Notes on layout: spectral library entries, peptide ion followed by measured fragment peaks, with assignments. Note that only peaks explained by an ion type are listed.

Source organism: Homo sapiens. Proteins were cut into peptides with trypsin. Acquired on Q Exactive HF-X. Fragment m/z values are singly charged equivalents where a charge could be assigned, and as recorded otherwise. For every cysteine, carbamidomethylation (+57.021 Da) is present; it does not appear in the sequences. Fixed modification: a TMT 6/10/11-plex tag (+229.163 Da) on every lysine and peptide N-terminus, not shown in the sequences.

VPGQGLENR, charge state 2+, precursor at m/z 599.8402
```
m=101.071 i=2 <Imm-Q>
m=102.055 i=2 <Imm-E>
m=112.087 i=4 <Imm-R-17>
m=158.093 i=3 <y1-17>
m=175.119 i=19 <y1>
m=230.171 i=100 <cleaved tag>
m=272.136 i=6 <y2-17>
m=283.141 i=4 <PGQ internal>
m=289.162 i=14 <y2>
m=301.244 i=36 <a1>
m=329.239 i=30 <b1>
m=340.162 i=4 <PGQG internal>
m=453.246 i=2 <PGQGL internal>
m=483.314 i=2 <b3>
m=582.289 i=2 <PGQGLE internal>
m=588.312 i=2 <y5>
m=611.373 i=2 <b4>
m=668.394 i=9 <b5>
m=773.391 i=4 <y7>
m=781.479 i=2 <b6>
m=853.418 i=5 <y8-17>
m=870.445 i=38 <y8>
m=910.521 i=2 <b7>
```
Match probability: 0.99

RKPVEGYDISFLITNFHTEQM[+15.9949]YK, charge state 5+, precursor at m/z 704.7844
```
m=110.072 i=14 <Imm-H>
m=120.081 i=34 <Imm-F>
m=136.076 i=6 <Imm-Y>
m=207.113 i=3 <SF-28 internal>
m=216.099 i=3 <TN internal>
m=230.171 i=16 <cleaved tag>
m=235.108 i=2 <SF internal>
m=239.115 i=2 <HT internal>
m=285.136 i=3 <FH internal>
m=376.277 i=14 <y1>
m=500.227 i=2 <TNFH internal>
m=539.341 i=8 <y2>
m=622.379 i=5 <y3-64>
m=750.438 i=4 <b9-17(2+)>
m=879.480 i=4 <y5-64>
m=980.528 i=7 <y6-64>
m=1044.527 i=4 <y6>
m=1068.696 i=6 <b5>
m=1117.587 i=6 <y7-64>
m=1125.719 i=3 <b6>
m=1181.585 i=5 <y7>
m=1260.786 i=5 <a7>
m=1288.783 i=3 <b7>
m=1386.783 i=5 <b8-17>
m=1403.809 i=100 <b8>
m=1479.748 i=4 <y10-64>
m=1516.893 i=12 <b9>
m=1525.738 i=2 <y10-18>
m=1543.747 i=5 <y10>
m=1575.927 i=9 <a10>
m=1585.915 i=42 <b10-18>
m=1592.832 i=4 <y11-64>
m=1603.926 i=30 <b10>
m=1656.830 i=3 <y11>
m=1723.002 i=9 <a11>
m=1732.984 i=5 <b11-18>
m=1750.997 i=13 <b11>
m=1864.080 i=4 <b12>
```
Match probability: 0.99

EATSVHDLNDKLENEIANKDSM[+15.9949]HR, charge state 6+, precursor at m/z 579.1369
```
m=102.055 i=36 <Imm-E>
m=110.072 i=74 <Imm-H>
m=112.087 i=12 <Imm-R-17>
m=158.093 i=6 <y1-17>
m=175.120 i=23 <y1>
m=230.171 i=100 <cleaved tag>
m=482.248 i=6 <y4-64>
m=541.790 i=5 <b8(2+)>
m=587.338 i=4 <NDK internal>
m=618.332 i=10 <b4>
m=717.400 i=16 <b5>
m=854.459 i=10 <b6>
m=969.488 i=37 <b7>
m=1068.579 i=11 <y7-64>
m=1139.617 i=40 <y8-64>
m=1196.614 i=6 <b9>
m=1203.614 i=26 <y8>
m=1311.644 i=10 <b10>
m=1668.901 i=37 <b11>
m=1781.986 i=11 <b12>
m=1911.027 i=10 <b13>
m=2025.075 i=11 <b14>
m=2154.119 i=5 <b15>
```
Match probability: 0.99

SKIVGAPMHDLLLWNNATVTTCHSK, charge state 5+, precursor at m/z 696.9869
```
m=110.072 i=17 <Imm-H>
m=159.092 i=6 <Imm-W>
m=201.124 i=1 <TV internal>
m=229.094 i=2 <NN internal>
m=230.171 i=6 <cleaved tag>
m=253.094 i=6 <HD internal>
m=300.131 i=1 <NNA internal>
m=301.130 i=2 <WN internal>
m=376.277 i=6 <y1>
m=463.309 i=10 <y2>
m=481.188 i=2 <PMHD internal>
m=600.368 i=8 <y3>
m=759.551 i=1 <a3>
m=760.399 i=5 <y4>
m=787.546 i=2 <b3>
m=861.447 i=5 <y5>
m=886.615 i=2 <b4>
m=943.636 i=5 <b5>
m=962.495 i=11 <y6>
m=986.679 i=4 <a6>
m=1014.674 i=26 <b6>
m=1061.564 i=4 <y7>
m=1111.727 i=6 <b7>
m=1162.612 i=5 <y8>
m=1214.773 i=5 <a8>
m=1233.650 i=2 <y9>
m=1242.767 i=30 <b8>
m=1347.691 i=2 <y10>
m=1351.832 i=5 <a9>
m=1379.827 i=9 <b9>
m=1461.735 i=3 <y11>
m=1466.860 i=2 <a10>
m=1476.844 i=2 <b10-18>
m=1494.854 i=100 <b10>
m=1579.943 i=7 <a11>
m=1607.938 i=23 <b11>
m=1630.793 i=1 <y12-17>
m=1647.816 i=1 <y12>
m=1693.028 i=2 <a12>
m=1721.022 i=9 <b12>
m=1834.108 i=3 <b13>
m=2134.228 i=1 <b15>
```
Match probability: 0.99

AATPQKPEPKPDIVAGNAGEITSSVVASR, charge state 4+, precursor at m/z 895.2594
```
m=175.119 i=9 <y1>
m=230.171 i=28 <cleaved tag>
m=262.152 i=2 <y2>
m=273.213 i=3 <a1>
m=301.208 i=7 <b1>
m=333.189 i=3 <y3>
m=372.245 i=8 <b2>
m=432.258 i=4 <y4>
m=455.319 i=2 <KP internal>
m=473.293 i=12 <b3>
m=618.358 i=5 <y6>
m=667.399 i=3 <PKPD internal>
m=698.404 i=3 <b5>
m=705.392 i=10 <y7>
m=806.439 i=19 <y8>
m=919.524 i=10 <y9>
m=1027.669 i=9 <a6>
m=1048.566 i=4 <y10>
m=1055.663 i=30 <b6>
m=1105.587 i=18 <y11>
m=1176.623 i=5 <y12>
m=1253.765 i=3 <a8>
m=1281.759 i=17 <b8>
m=1290.668 i=3 <y13>
m=1347.687 i=9 <y14>
m=1418.724 i=10 <y15>
m=1517.794 i=3 <y16>
m=1630.879 i=13 <y17>
m=1708.082 i=3 <a10>
m=1736.072 i=14 <b10>
m=1789.517 i=24 <prec(2+)>
m=1790.021 i=61 <prec(2+) isotope>
m=1842.962 i=5 <y19>
m=1948.152 i=100 <b12>
m=2061.237 i=23 <b13>
m=2132.312 i=8 <a14>
m=2160.305 i=25 <b14>
m=2231.343 i=17 <b15>
m=2288.365 i=9 <b16>
m=2297.271 i=12 <y21>
m=2374.415 i=5 <a17>
m=2402.407 i=26 <b17>
m=2445.451 i=3 <a18>
m=2473.446 i=12 <b18>
m=2523.366 i=7 <y23>
m=2530.467 i=13 <b19>
m=2631.517 i=6 <a20>
m=2642.487 i=3 <b20-17>
m=2659.510 i=29 <b20>
m=2772.595 i=6 <b21>
m=3105.742 i=4 <y26>
m=3403.885 i=6 <b28>
```
Match probability: 0.99

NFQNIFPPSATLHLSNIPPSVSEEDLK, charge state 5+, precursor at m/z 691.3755
```
m=101.071 i=6 <Imm-Q>
m=102.055 i=13 <Imm-E>
m=110.072 i=28 <Imm-H>
m=120.081 i=88 <Imm-F>
m=185.093 i=6 <PS internal>
m=189.088 i=7 <SE-28 internal>
m=195.113 i=7 <PP internal>
m=201.124 i=7 <LS internal>
m=217.083 i=11 <SE internal>
m=230.171 i=54 <cleaved tag>
m=264.135 i=16 <PPS-18 internal>
m=282.147 i=18 <PPS internal>
m=344.214 i=17 <b1>
m=376.277 i=93 <y1>
m=381.214 i=7 <PPSV internal>
m=468.247 i=6 <PPSVS internal>
m=489.361 i=44 <y2>
m=491.283 i=20 <b2>
m=604.388 i=30 <y3>
m=619.342 i=47 <b3>
m=705.388 i=9 <a4>
m=716.357 i=6 <b4-17>
m=733.386 i=100 <b4>
m=733.433 i=19 <y4>
m=846.470 i=35 <b5>
m=862.474 i=7 <y5>
m=949.508 i=18 <y6>
m=993.539 i=18 <b6>
m=1232.662 i=12 <y9>
m=1329.714 i=34 <y10>
```
Match probability: 0.99